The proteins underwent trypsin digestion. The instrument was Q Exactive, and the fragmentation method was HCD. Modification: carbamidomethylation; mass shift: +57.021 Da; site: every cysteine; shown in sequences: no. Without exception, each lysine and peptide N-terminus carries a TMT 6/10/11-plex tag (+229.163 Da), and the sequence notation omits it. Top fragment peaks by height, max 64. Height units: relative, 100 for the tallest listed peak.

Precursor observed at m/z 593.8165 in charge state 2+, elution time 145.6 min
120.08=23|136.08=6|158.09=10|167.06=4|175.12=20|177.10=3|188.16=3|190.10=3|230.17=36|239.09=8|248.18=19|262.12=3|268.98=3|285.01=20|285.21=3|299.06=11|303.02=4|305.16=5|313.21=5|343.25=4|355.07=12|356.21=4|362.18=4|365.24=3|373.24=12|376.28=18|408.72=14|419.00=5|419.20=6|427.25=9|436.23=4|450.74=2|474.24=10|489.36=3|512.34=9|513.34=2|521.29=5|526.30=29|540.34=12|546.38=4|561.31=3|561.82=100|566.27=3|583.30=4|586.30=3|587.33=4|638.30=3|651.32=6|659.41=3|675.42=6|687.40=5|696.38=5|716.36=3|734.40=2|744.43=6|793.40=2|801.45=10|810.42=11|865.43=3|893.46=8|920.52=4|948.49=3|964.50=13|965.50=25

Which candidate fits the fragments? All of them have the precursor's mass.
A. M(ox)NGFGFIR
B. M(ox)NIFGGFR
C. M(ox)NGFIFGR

Chosen: B (M(ox)NIFGGFR).

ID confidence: 0.99
Annotated peaks:
561.82	prec-CH4SO++
230.17	whole tag
120.08	imm F
175.12	y1
540.34	b3-CH4SO
810.42	y7
801.45	b6-CH4SO
158.09	y1-NH3
427.25	b2-CH4SO
744.43	b5-CH4SO
419.20	y4-NH3
687.40	b4-CH4SO
305.16	y2-NH3
696.38	y6
436.23	y4
583.30	y5
362.18	y3-NH3
566.27	y5-NH3
793.40	y7-NH3